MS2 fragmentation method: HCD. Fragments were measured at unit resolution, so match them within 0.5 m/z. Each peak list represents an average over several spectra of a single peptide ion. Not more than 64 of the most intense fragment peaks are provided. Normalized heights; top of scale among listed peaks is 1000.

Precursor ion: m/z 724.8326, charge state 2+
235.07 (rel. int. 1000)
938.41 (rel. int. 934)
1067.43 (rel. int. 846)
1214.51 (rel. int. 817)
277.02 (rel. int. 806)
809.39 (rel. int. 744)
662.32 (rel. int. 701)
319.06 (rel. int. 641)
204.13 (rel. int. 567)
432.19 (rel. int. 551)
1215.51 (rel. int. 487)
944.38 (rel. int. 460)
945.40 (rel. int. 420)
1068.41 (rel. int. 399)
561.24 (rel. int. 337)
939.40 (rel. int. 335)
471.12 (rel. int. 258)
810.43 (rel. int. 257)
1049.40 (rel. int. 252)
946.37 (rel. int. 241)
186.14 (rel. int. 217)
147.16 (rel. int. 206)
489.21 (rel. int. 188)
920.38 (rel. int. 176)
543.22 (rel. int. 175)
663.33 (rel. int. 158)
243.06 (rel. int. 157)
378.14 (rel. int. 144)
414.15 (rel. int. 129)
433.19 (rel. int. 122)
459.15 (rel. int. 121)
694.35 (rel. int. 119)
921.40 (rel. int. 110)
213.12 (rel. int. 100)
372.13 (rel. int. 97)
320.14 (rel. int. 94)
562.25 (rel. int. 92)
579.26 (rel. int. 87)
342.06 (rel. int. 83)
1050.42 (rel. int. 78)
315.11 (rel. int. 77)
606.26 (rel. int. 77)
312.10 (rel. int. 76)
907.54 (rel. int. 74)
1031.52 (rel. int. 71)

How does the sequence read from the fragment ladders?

The precursor is at m/z 724.8326, its charge is 2+, and its neutral mass is 1447.651 Da.

Reading the y ions from the C-terminus, with water plus a proton (19.018) as the start:
y1 147.16: +128.14 = K/Q
y2 204.13: +56.97 = G
y3 319.06: +114.93 = D
y4 432.19: +113.13 = L/I
y5 561.24: +129.05 = E
y6 662.32: +101.08 = T
y7 809.39: +147.07 = F
y8 938.41: +129.02 = E
y9 1067.43: +129.02 = E
y10 1214.51: +147.08 = F
From the final y ion to the whole peptide (MH+): 234.15 = residues not identified by this step

Combined: <gap 234.15>FEEFTELDG(K/Q). These steps give only the mass of each gap. L stands for leucine or isoleucine, which have the same mass.

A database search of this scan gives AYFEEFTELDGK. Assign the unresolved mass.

234.15: AY, 234.100 by calculation
Peptide mass: 1447.651 Da (calculated).

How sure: high
Annotation:
y_1: 147.16
y_2-18: 186.14
y_2: 204.13
b_2: 235.07
y_3: 319.06
y_4-18: 414.15
y_4: 432.19
y_4 13C: 433.19
y_5-18: 543.22
y_5: 561.24
y_5 13C: 562.25
y_6: 662.32
y_6 13C: 663.33
y_7: 809.39
y_7 13C: 810.43
y_8-18: 920.38
y_8: 938.41
y_8 13C: 939.40
y_9-18: 1049.40
y_9: 1067.43
y_9 13C: 1068.41
y_10: 1214.51
y_10 13C: 1215.51